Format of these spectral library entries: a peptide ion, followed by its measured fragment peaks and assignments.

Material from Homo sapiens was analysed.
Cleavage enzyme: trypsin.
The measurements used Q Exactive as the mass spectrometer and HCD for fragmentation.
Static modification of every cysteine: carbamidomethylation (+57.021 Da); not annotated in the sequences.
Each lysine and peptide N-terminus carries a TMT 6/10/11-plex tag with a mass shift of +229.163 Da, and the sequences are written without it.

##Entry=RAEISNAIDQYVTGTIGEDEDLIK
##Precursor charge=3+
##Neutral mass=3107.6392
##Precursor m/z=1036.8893
mass       Int.       assignment
================================
136.076    186        imm. Y
138.055    161
169.097    155
175.119    172
181.097    170
216.098    142
230.170    561        tag ion
248.181    249
267.109    131
285.119    105
288.203    1000
315.260    122
343.254    384
376.276    745        y1
382.209    171
433.771    161
442.776    109
450.759    179        b6++
456.339    906
478.295    242
486.277    228        b7++
489.361    320        y2
527.829    134
586.350    110        b3
600.333    945        b9++
602.444    333        y3
608.846    181
635.373    193
650.365    143
660.882    212
664.362    681        b10++
669.885    118
694.352    154
700.460    283
717.470    132        y4
730.389    151
731.897    228
745.894    292        b11++
760.365    152
769.484    190
787.492    903
795.431    155        b12++
846.421    155
846.514    144        y5
874.443    442
937.980    101
945.480    217
955.583    468
961.538    124        y6
971.550    107        b7
973.503    103
973.999    205
1044.547   175
1054.651   484
1056.643   107
1145.595   125
1147.609   426        y8
1168.697   148
1199.660   439        b9
1232.629   347
1303.666   378
1327.711   142        b10
1519.806   118        y12
1590.812   156
//
Confidence: 99%

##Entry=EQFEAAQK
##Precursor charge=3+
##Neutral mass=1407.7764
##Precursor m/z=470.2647
mass       Int.       assignment
================================
120.081    200        imm. F
136.076    142
155.081    33
158.092    34
173.150    57
175.119    133
188.160    33
224.103    27
230.170    746        tag ion
243.665    31
244.157    28         y2-NH3++
247.177    28
248.181    1000
257.171    34
265.678    67
273.212    31
301.243    25
314.206    26
329.239    24
331.218    63         a1
345.197    24
359.212    119        b1
365.239    77
366.740    26
376.239    34
376.276    605        y1
386.261    27
433.297    73
437.781    225
440.774    74
445.276    23
455.318    32
457.582    22
459.276    29         a2
467.254    73
467.766    196
480.771    68
483.312    86
487.271    319        b2
487.308    144        y2-NH3
489.360    23
504.335    131        y2
513.334    40
525.806    24
530.352    201
540.333    165
575.371    98         y3
606.346    89         a3
627.401    24
634.011    22
634.339    156        b3
646.410    40         y4
717.432    24
718.428    24
720.437    36
724.423    32
735.388    37         a4
763.384    151        b4
781.439    86
834.416    27         b5
933.497    23
1036.142   23
1296.203   22
1330.106   22
//
Confidence: 99%

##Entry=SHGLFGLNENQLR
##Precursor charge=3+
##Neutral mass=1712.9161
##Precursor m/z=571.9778
mass       Int.       assignment
================================
120.081    549        imm. F
136.075    122
143.118    123
158.092    114        y1-NH3
173.149    38
175.119    390        y1
176.160    34
188.159    39
205.097    35         int. FG
213.637    588
226.082    35         int. NE-H2O
227.634    668        b2++
230.170    750        tag ion
242.147    272
243.108    39         int. NQ
244.092    78         int. NE
248.181    647
251.102    270
256.144    669        b3++
279.097    124
288.203    75         y2
298.689    477
301.154    32
312.166    40
312.687    209        b4++
317.202    163        b1
343.255    38
359.213    36
365.237    34
372.224    35
376.275    252
414.731    218        b6++
426.266    91         a2
454.261    194        b2
473.325    38
481.271    32
496.251    34
501.287    34
511.282    1000       b3
513.281    42         y4-NH3
528.301    73
530.305    219        y4
540.831    33
586.276    249
586.354    41
596.373    153        a4
610.370    36
624.366    304        b4
641.334    40         y5-H2O
641.877    32
659.347    83         y5
678.897    40
699.437    37
717.317    36
756.365    99         y6-NH3
771.438    37         b5
773.391    395        y6
778.963    38
779.471    80
784.359    73
828.457    87         b6
886.478    66         y7
943.495    276        y8
1090.560   92         y9
//
Confidence: 99%

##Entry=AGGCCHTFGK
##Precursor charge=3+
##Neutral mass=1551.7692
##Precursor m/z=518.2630
mass       Int.       assignment
================================
133.043    222        imm. C(cam)
175.119    75
176.159    29
188.159    61
193.109    70
221.128    76
229.167    31
230.170    684        tag ion
239.114    77         int. HT
242.640    56
248.180    70
253.075    57
270.101    57         int. CH-CO
273.212    81         a1
274.147    27
277.150    64
296.657    75
298.096    35         int. CH
299.062    30
301.208    134        b1
317.203    68
344.976    30
358.228    138        b2
376.276    226        y1
377.187    26
387.256    34         a3
391.185    37
400.734    118        y5-H2O++
415.250    300        b3
422.691    512
432.274    182
433.297    843        y2
436.688    118        b6++
464.210    156
473.215    68
478.207    170        b7-H2O++
484.270    130
485.799    28
486.276    416
487.213    91         b7++
512.262    145        precursor-H2O+++
512.595    152        precursor-H2O+++ M+1
524.286    29
537.744    103
547.287    487        a4
570.308    80
575.281    698        b4
579.362    27
580.365    1000       y3
592.309    135
617.788    26         y9-H2O++
637.385    31
644.301    225
663.401    78         y4-H2O
669.376    35
681.413    603        y4
689.322    98
691.397    79
707.317    834        a5
735.311    634        b5
800.463    59         y5-H2O
817.430    54
818.472    35         y5
844.374    60
//
Confidence: 99%